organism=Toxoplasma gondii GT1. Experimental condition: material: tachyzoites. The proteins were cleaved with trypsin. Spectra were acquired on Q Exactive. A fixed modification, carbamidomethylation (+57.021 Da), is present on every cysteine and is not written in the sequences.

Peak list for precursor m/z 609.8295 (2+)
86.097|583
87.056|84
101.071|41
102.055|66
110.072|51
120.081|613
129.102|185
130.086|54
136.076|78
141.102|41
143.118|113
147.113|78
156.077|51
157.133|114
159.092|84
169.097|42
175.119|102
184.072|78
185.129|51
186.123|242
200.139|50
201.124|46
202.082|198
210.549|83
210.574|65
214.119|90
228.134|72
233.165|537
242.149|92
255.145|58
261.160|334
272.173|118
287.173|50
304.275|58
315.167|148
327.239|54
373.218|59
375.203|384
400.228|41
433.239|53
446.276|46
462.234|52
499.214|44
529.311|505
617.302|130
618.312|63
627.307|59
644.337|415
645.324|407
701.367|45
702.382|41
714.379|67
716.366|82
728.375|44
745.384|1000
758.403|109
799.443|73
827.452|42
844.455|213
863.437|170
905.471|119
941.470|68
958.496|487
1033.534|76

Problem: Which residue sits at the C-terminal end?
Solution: It is arginine (R).

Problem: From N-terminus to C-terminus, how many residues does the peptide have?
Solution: A total of 11 residues.

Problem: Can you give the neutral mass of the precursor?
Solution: The neutral mass is 1217.644 Da, from (m/z − 1.00728) × 2.

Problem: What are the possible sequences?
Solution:
1) FLNVTN[Deamidated]GVTPR (secure, 99%)

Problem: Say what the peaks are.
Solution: 175.12 is y1, 272.17 is y2, 373.22 is y3, 529.31 is y5, 644.34 is y6, 745.38 is y7, 844.46 is y8, 958.50 is y9, 261.16 is b2, 375.20 is b3, 255.15 is y2-NH3, 627.31 is y6-NH3, 941.47 is y9-NH3, 233.17 is a2, 186.12 is internal NV-CO, 200.14 is internal LN-CO, 201.12 is internal VT, 214.12 is internal NV, 228.13 is internal LN, 315.17 is internal NVT, 86.10 is immonium L/I, 87.06 is immonium N, 120.08 is immonium F

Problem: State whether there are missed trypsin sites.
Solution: The peptide contains none.

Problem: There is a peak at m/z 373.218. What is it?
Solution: m/z 373.218 is labelled y3, which refers to the last 3 residues (TPR), charge 1+.

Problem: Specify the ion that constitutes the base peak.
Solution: m/z 745.384 is due to y7, that is, the last 7 residues (TNGVTPR), charge 1+.